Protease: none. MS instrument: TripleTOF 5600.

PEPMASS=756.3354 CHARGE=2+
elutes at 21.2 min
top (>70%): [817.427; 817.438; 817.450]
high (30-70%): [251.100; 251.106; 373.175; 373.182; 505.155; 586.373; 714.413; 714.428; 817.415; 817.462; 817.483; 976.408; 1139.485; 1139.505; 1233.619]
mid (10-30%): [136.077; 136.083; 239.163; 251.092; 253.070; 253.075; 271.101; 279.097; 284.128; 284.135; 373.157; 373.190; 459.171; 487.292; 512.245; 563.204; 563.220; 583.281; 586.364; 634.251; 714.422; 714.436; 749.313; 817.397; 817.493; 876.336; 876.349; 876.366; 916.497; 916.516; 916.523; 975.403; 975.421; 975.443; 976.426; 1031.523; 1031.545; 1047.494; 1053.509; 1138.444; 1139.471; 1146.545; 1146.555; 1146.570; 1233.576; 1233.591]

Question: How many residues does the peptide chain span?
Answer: Number of residues: 14.

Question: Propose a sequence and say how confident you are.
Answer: DYSDDVCGAVVNVR
Estimated probability: 90%
Runners-up: nothing close

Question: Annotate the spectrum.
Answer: 487.29 = y4, 586.36 = y5 +V, 714.43 = y7 +GA, 817.44 = y8 +C, 916.50 = y9 +V, 1031.52 = y10 +D, 1146.56 = y11 +D, 1233.59 = y12 +S, 279.10 = b2 +DY, 251.10 = a2, 136.08 = imm. Y

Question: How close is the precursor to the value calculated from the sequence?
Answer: The error is -10.6 ppm, given a calculated m/z of 756.3434.